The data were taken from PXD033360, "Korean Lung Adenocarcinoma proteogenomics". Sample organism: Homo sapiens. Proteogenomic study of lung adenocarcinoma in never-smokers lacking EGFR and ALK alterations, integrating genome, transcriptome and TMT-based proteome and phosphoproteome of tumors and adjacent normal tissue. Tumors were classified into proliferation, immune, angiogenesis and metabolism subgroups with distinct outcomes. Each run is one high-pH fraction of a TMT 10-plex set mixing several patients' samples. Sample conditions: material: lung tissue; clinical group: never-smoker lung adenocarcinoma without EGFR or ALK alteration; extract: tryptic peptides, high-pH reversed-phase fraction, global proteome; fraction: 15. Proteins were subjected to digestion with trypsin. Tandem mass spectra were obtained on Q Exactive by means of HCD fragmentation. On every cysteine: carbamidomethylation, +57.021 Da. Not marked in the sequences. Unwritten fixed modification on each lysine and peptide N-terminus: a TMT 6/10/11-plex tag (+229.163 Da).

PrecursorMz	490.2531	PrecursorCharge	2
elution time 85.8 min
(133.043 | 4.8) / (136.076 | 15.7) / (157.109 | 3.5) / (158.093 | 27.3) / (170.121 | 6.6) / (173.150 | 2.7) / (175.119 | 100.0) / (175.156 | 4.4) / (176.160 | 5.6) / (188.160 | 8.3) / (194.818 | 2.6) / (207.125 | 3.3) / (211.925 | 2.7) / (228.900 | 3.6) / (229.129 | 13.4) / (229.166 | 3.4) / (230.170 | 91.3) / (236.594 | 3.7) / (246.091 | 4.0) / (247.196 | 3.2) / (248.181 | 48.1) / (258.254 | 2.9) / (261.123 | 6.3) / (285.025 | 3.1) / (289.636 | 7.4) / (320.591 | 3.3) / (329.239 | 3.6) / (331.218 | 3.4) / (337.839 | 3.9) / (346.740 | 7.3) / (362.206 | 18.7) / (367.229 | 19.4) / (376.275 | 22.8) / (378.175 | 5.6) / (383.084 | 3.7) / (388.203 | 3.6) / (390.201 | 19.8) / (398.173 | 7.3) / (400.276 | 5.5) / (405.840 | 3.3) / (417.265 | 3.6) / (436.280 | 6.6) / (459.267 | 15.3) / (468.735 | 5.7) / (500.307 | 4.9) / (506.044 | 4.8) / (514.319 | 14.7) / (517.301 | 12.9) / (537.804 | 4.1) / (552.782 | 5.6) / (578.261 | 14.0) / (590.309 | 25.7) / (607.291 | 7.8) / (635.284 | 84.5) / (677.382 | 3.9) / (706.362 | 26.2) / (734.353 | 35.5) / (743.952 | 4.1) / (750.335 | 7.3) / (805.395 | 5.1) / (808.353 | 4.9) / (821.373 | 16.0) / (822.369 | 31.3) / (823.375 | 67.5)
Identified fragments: 133.043 [imm C(cam)], 157.109 [y_1-H2O], 158.093 [y_1-NH3], 175.119 [y_1], 229.129 [y_2-NH3], 230.170 [intact tag], 246.091 [MGG internal], 362.206 [a_1], 390.201 [b_1], 459.267 [y_5], 578.261 [b_3], 590.309 [y_6], 607.291 [a_4], 635.284 [b_4], 706.362 [a_5], 734.353 [b_5], 805.395 [b_6]
Suggested sequence: CMGGVAR
Match probability: 98%
Other contenders: n/a
Modified residues: only the fixed ones
Molecular formula: C36[13C]4H71N12[15N]O11S2
Error: -2.6 ppm
Intensity explained: 54%
Bonds covered: 6 of 6
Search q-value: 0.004
Source protein: 5'-nucleotidase (NT5E, P21589)
Protein positions: 57-63
Species: Homo sapiens